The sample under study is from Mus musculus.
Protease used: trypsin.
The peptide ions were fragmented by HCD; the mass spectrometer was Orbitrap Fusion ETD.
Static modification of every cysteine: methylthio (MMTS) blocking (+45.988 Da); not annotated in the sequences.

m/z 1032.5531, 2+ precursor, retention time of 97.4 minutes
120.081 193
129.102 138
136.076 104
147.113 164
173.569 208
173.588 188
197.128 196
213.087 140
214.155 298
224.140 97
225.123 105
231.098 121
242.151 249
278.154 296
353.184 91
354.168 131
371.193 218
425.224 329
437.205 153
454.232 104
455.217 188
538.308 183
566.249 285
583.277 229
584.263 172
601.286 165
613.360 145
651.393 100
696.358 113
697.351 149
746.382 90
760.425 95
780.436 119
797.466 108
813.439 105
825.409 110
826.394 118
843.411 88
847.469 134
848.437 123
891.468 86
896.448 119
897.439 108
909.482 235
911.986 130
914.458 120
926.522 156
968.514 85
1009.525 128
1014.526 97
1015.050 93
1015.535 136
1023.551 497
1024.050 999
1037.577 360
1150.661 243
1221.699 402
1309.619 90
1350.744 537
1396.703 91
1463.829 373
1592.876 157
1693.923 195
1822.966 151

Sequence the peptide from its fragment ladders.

Precursor neutral mass is 2063.092 Da (m/z 1032.5531, charge state 2+).

For the y series, read from the C-terminus and start from water plus a proton (19.018):
y1 147.113: +128.095 = K
y2 278.154: +131.041 = M
y3 425.224: +147.070 = F
y4 538.308: +113.084 = L/I
y5 651.393: +113.085 = L/I
y6 780.436: +129.043 = E
y7 909.482: +129.046 = E
y8 1037.577: +128.095 = K
y9 1150.661: +113.084 = L/I
y10 1221.699: +71.038 = A
y11 1350.744: +129.045 = E
y12 1463.829: +113.085 = L/I
y13 1592.876: +129.047 = E
y14 1693.923: +101.047 = T
y15 1822.966: +129.043 = E
Last y ion to MH+: 241.13 = tentatively L/I + Q, order unknown

The b series is read from the N-terminus and starts from a proton (1.007):
b2 242.151: +241.144 = tentatively L/I + Q, order unknown
b3 371.193: +129.042 = E
b5 601.286: +230.093 = tentatively E + T, or M + V, order unknown
b7 843.411: +242.125 = tentatively E + L/I, or K + N, order unknown
b8 914.458: +71.047 = A

That gives (241.144 Da)ETELEALKEELLFMK; these steps do not settle the rest. I and L are not distinguished.

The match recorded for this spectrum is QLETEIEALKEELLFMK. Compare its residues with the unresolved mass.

QL accounts for the 241.144 gap (calc. 241.143).
Calculated mass 2063.086 Da; observed 2063.092 Da.

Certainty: very strong
Fragment assignments:
mz,ion
147.113,y1
278.154,y2
425.224,y3
538.308,y4
651.393,y5
780.436,y6
909.482,y7
1037.577,y8
1150.661,y9
1221.699,y10
1350.744,y11
1463.829,y12
1592.876,y13
1693.923,y14
847.469,y14^2
1822.966,y15
911.986,y15^2
968.514,y16^2
242.151,b2
371.193,b3
601.286,b5
843.411,b7
914.458,b8
129.102,y1-H2O
891.468,y7-H2O
224.140,b2-H2O
225.123,b2-NH3
353.184,b3-H2O
354.168,b3-NH3
454.232,b4-H2O
455.217,b4-NH3
583.277,b5-H2O
584.263,b5-NH3
696.358,b6-H2O
697.351,b6-NH3
825.409,b7-H2O
826.394,b7-NH3
896.448,b8-H2O
1009.525,b9-H2O
1396.703,b12-NH3
214.155,a2
1023.551,precursor-H2O^2
1024.050,precursor-NH3^2
213.087,ET-H2O internal
231.098,ET internal
120.081,imm F